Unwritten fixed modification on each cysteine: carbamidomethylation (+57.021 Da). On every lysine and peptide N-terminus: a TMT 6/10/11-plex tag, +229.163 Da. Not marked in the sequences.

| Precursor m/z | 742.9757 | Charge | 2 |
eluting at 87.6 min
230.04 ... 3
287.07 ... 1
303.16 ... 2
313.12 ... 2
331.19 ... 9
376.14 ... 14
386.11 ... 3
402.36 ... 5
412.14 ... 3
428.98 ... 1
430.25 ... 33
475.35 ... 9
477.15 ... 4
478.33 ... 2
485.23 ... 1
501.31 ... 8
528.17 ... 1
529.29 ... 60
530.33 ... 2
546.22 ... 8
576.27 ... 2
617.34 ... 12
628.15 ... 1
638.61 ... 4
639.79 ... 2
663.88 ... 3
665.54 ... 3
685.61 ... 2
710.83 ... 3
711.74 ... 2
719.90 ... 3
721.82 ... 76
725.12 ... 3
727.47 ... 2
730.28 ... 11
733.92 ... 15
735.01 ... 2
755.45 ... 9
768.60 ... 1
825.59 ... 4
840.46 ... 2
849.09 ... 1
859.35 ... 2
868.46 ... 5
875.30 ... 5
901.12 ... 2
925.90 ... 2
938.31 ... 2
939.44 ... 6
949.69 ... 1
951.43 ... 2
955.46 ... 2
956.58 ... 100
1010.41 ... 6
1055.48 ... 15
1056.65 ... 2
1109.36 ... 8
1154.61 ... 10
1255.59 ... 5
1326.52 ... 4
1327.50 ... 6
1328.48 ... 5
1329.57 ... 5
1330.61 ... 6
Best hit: TVVPEIAAVK
Certainty: confident
Not ruled out: none
Chemical formula: C63[13C]8H123N13[15N]2O18
Calculated mass: 1483.9380 Da
Bond coverage: 9 of 9
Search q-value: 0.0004
Order not fixed by the main ion series: none
Fragment ions:
- b_1, 331.19
- y_1, 376.14
- a_2, 402.36
- b_2-H2O, 412.14
- b_2, 430.25
- y_2, 475.35
- a_3, 501.31
- b_3, 529.29
- b_3 isotope, 530.33
- y_3, 546.22
- y_4, 617.34
- y_5, 730.28
- p-H2O^2+, 733.92
- b_5, 755.45
- y_6, 859.35
- b_6, 868.46
- y_7, 956.58
- b_8, 1010.41
- y_8, 1055.48
- y_8 isotope, 1056.65
- b_9, 1109.36
- y_9, 1154.61

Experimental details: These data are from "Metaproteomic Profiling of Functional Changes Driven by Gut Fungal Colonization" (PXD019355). Sample from Mus musculus. Sample conditions: material: jejunal tissue. Protein digestion was performed with trypsin. Acquisition: CID on Orbitrap Fusion Lumos. The fragment scans are low resolution (about ±0.5 m/z).